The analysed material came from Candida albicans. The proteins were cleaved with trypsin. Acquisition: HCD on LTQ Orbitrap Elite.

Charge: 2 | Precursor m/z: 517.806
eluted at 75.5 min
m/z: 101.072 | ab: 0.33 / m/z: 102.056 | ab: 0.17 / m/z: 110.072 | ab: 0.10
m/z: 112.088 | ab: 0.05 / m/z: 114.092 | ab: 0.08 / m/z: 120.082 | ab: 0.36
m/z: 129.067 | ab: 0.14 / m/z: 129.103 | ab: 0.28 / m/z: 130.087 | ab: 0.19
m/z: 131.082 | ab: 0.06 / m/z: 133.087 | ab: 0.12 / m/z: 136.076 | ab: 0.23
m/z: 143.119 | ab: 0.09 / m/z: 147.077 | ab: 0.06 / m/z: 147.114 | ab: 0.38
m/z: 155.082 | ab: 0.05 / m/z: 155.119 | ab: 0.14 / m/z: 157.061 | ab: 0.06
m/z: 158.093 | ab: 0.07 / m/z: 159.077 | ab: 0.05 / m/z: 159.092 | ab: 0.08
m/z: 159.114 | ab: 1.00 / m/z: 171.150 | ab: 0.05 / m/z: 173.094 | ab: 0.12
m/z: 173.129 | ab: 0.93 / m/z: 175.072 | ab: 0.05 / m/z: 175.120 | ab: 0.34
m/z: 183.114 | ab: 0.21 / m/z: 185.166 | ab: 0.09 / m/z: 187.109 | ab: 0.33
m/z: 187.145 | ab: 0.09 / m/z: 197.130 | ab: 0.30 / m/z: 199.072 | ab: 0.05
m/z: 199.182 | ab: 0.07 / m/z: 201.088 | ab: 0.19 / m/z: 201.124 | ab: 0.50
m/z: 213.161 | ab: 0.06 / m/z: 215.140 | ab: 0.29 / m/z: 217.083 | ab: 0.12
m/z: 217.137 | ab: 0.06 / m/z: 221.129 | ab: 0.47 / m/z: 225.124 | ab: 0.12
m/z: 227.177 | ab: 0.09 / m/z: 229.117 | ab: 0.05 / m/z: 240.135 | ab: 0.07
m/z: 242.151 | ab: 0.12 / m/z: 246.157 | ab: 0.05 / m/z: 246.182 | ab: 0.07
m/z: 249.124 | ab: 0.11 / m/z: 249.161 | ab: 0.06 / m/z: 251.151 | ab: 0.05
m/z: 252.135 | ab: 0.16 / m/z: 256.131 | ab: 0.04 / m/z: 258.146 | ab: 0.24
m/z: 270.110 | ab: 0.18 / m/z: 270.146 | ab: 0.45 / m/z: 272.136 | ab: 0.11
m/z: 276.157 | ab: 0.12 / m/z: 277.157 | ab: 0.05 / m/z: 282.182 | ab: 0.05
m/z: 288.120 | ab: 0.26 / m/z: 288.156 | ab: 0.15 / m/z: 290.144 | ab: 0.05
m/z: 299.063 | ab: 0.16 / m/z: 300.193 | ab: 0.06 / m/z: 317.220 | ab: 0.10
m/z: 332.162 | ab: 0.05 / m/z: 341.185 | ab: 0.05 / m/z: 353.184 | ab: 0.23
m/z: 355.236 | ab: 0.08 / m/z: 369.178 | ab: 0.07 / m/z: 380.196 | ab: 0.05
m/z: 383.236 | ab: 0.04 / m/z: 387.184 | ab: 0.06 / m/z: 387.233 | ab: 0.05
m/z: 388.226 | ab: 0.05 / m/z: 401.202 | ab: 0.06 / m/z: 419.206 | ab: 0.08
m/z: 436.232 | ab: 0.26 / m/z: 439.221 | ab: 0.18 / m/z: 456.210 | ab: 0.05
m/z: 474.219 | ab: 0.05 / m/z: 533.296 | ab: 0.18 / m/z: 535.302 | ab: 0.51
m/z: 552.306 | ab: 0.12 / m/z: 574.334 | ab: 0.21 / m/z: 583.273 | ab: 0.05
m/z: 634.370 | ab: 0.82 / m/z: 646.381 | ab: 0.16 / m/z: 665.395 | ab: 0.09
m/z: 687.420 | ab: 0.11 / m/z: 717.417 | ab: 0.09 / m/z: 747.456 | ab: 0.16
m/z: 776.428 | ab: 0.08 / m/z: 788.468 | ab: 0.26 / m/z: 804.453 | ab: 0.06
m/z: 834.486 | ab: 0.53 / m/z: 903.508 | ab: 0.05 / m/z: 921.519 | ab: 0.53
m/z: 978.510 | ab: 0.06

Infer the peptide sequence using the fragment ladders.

The precursor appears at m/z 517.806 with charge 2+; its neutral mass is 1033.597 Da.

y series | from C-terminus | start H2O + H+ (19.018):
y1 175.120: +156.102 = R
y3 436.232: +261.112 = a gap (could be F + N, in either order)
y4 535.302: +99.070 = V
y5 634.370: +99.068 = V
y6 747.456: +113.086 = L/I
y7 834.486: +87.030 = S
y8 921.519: +87.033 = S
Step from the final y ion to the whole peptide (MH+): 113.09 = L/I

The b ladder begins at 1.007 (a proton) and is read from the N-terminus:
b2 201.124: +200.117 = a gap (could be L/I + S, or T + V, in either order)
b3 288.156: +87.032 = S

What the steps support is LSSLVV[261.112]R; they leave the rest open. L = Leu or Ile.

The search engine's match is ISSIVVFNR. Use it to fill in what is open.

261.112: FN, 261.111 by calculation
The peptide's calculated mass is 1033.592 Da.

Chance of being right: 99%
Fragment annotation: 112.088 [immonium R-NH3], 120.082 [immonium F], 158.093 [y1-NH3], 173.129 [a2], 175.120 [y1], 183.114 [b2-H2O], 201.124 [b2], 270.146 [b3-H2O], 272.136 [y2-NH3], 282.182 [int. SIV-H2O], 288.156 [b3], 300.193 [int. SIV], 419.206 [y3-NH3], 436.232 [y3], 535.302 [y4], 634.370 [y5], 747.456 [y6], 834.486 [y7], 903.508 [y8-H2O], 921.519 [y8]
Probable co-eluting peptide: SVAESVSSSALSEAVK (3+), giving 147.114 [y1], 187.109 [b2], 246.182 [y2], 258.146 [b3], 317.220 [y3], 474.219 [b5], 533.296 [y5], 646.381 [y6], 717.417 [y7], 804.453 [y8], 978.510 [y10]